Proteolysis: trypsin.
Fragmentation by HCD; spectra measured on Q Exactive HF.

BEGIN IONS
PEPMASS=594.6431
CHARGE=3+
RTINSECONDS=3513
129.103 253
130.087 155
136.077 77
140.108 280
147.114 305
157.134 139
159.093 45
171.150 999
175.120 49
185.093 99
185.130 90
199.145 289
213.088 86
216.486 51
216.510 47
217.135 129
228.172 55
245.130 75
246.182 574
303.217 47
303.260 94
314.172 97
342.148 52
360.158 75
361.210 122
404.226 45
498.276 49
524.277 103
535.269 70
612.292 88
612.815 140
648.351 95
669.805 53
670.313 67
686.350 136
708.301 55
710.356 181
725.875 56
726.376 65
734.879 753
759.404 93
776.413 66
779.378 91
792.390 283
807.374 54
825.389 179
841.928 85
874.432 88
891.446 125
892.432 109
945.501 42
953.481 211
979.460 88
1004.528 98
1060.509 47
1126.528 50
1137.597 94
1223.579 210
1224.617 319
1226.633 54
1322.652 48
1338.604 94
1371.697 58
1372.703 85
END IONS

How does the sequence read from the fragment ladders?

With a charge of 3+, the precursor at m/z 594.6431 amounts to 1780.907 Da as a neutral molecule.

The y series is read from the C-terminus and starts from water plus a proton (19.018):
y1 147.114: +128.096 = K
y2 246.182: +99.068 = V
y3 361.210: +115.028 = D
y4 524.277: +163.067 = Y
y5 710.356: +186.079 = W
y6 825.389: +115.033 = D
y7 953.481: +128.092 = K
y(n) 1137.597: +184.116 = a gap, perhaps A + L/I
y(n) 1224.617: +87.020 = S
y(n) 1371.697: +147.080 = F
Gap from the last y ion to MH+: 410.22 = a stretch of undetermined residues

b series | from N-terminus | start H+ (1.007):
b2 199.145: +198.138 = possibly V + V
b3 314.172: +115.027 = D

b 314.172 plus y 1371.697 differs from the neutral mass plus two protons by 97.05 = P

Result: {198.138}DPFS{184.116}KDWYDVK, incomplete where a mass is shown.

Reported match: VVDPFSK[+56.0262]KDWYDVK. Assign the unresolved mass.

VV weighs 198.137, for the gap of 198.138.
K[+56.0262] weighs 184.121, for the gap of 184.116.
Peptide mass: 1780.904 Da (calculated).

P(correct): 90%
Ions assigned: y1-H2O at 129.103 | y1-NH3 at 130.087 | imm Y at 136.077 | y1 at 147.114 | imm W at 159.093 | a2 at 171.150 | internal DP-CO at 185.093 | b2 at 199.145 | internal DP at 213.088 | internal PF-CO at 217.135 | y2-H2O at 228.172 | internal PF at 245.130 | y2 at 246.182 | b3 at 314.172 | internal DPF at 360.158 | y3 at 361.210 | y4 at 524.277 | y9++ at 612.815 | y10++ at 686.350 | y5 at 710.356 | y11-H2O++ at 725.875 | y11-NH3++ at 726.376 | y11++ at 734.879 | internal PFSK[+56.0262]KD at 759.404 | y12++ at 792.390 | y6-H2O at 807.374 | y6 at 825.389 | y13++ at 841.928 | y7 at 953.481 | y8 at 1137.597 | y9 at 1224.617 | y10 at 1371.697 | y10 13C at 1372.703